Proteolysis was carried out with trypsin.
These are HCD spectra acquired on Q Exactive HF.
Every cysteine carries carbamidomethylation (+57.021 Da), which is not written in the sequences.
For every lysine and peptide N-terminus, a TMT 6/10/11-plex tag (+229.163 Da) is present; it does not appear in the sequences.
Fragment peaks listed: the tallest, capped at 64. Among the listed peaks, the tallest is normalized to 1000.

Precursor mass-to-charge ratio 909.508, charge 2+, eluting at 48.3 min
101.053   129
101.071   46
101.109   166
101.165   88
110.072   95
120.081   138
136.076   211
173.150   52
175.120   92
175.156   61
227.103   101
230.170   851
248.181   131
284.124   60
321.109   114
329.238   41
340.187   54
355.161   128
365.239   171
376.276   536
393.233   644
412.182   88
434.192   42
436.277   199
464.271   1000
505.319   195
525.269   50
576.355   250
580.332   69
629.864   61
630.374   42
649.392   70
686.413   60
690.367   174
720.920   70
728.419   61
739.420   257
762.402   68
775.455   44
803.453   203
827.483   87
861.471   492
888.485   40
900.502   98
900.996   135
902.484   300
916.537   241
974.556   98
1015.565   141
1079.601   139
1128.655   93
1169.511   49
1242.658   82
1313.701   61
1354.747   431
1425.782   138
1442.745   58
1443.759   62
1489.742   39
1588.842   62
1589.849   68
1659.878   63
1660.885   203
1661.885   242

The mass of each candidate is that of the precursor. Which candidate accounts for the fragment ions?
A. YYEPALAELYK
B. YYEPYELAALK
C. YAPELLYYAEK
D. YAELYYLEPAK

C, i.e. YAPELLYYAEK.

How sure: firm, 99%
Fragment assignments: 136.08: imm(Y), 227.10: internal PE, 230.17: tag ion, 340.19: internal PEL, 365.24: a1+, 376.28: y1+, 393.23: b1+, 436.28: a2+, 464.27: b2+, 505.32: y2+, 576.36: y3+, 690.37: b4+, 739.42: y4+, 775.46: a5+, 803.45: b5+, 900.50: parent-H2O++, 901.00: parent-NH3++, 902.48: y5+, 916.54: b6+, 1015.57: y6+, 1079.60: b7+, 1128.66: y7+, 1242.66: b8+, 1313.70: b9+, 1354.75: y9+, 1425.78: y10+, 1442.75: b10+, 1443.76: b10+ 13C